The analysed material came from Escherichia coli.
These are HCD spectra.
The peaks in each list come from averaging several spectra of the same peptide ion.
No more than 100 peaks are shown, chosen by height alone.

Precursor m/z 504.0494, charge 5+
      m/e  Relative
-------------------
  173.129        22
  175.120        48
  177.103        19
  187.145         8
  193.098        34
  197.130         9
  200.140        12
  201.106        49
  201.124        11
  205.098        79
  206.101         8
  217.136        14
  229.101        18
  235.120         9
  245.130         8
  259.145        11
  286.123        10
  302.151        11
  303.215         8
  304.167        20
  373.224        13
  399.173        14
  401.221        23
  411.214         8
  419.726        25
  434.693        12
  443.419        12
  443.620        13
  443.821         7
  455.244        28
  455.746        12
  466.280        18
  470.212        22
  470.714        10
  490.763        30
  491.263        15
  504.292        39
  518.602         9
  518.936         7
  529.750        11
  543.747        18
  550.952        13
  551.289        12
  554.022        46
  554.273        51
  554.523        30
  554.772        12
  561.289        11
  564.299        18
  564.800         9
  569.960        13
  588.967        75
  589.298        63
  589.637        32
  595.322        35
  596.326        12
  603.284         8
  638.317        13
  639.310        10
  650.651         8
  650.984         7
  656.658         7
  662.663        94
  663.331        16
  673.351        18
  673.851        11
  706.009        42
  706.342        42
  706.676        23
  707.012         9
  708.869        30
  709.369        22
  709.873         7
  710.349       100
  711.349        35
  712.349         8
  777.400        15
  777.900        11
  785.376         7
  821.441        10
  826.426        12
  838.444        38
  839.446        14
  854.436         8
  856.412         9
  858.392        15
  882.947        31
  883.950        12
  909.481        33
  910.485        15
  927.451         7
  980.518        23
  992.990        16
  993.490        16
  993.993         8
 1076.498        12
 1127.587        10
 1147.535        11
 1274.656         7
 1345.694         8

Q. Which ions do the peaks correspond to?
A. 175.120 -> y_1, 177.103 -> a_2, 197.130 -> internal-VP, 200.140 -> internal-AK, 201.106 -> internal-PM-28, 205.098 -> b_2, 206.101 -> b_2 isotope, 229.101 -> internal-PM, 235.120 -> internal-PH, 286.123 -> internal-PMG, 303.215 -> y_2, 304.167 -> b_3, 373.224 -> a_4, 401.221 -> b_4, 411.214 -> y_6-17^2, 419.726 -> y_6^2, 443.419 -> y_20^5, 443.620 -> y_20^5 isotope, 443.821 -> y_20^5 2nd isotope, 455.244 -> y_7^2, 455.746 -> y_7^2 isotope, 466.280 -> y_3, 490.763 -> y_8^2, 491.263 -> y_8^2 isotope, 518.602 -> y_13^3, 518.936 -> y_13^3 isotope, 550.952 -> y_14^3, 551.289 -> y_14^3 isotope, 564.299 -> y_9^2, 564.800 -> y_9^2 isotope, 569.960 -> y_15^3, 588.967 -> y_16^3, 589.298 -> y_16^3 isotope, 589.637 -> y_16^3 2nd isotope, 595.322 -> y_4, 596.326 -> y_4 isotope, 673.351 -> y_11^2, 673.851 -> y_11^2 isotope, 706.009 -> y_19^3, 706.342 -> y_19^3 isotope, 706.676 -> y_19^3 2nd isotope, 707.012 -> y_19^3 3rd isotope, 708.869 -> y_12^2, 709.369 -> y_12^2 isotope, 709.873 -> y_12^2 2nd isotope, 710.349 -> y_5, 711.349 -> y_5 isotope, 712.349 -> y_5 2nd isotope, 777.400 -> y_13^2, 777.900 -> y_13^2 isotope, 838.444 -> y_6, 839.446 -> y_6 isotope, 854.436 -> y_15^2, 882.947 -> y_16^2, 909.481 -> y_7, 910.485 -> y_7 isotope, 980.518 -> y_8, 992.990 -> y_18^2, 993.490 -> y_18^2 isotope, 993.993 -> y_18^2 2nd isotope, 1127.587 -> y_9, 1274.656 -> y_10, 1345.694 -> y_11

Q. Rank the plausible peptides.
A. FGVPMGYGGPHAAFFAAKDEYKR
Assignment confidence: confident
Runners-up: -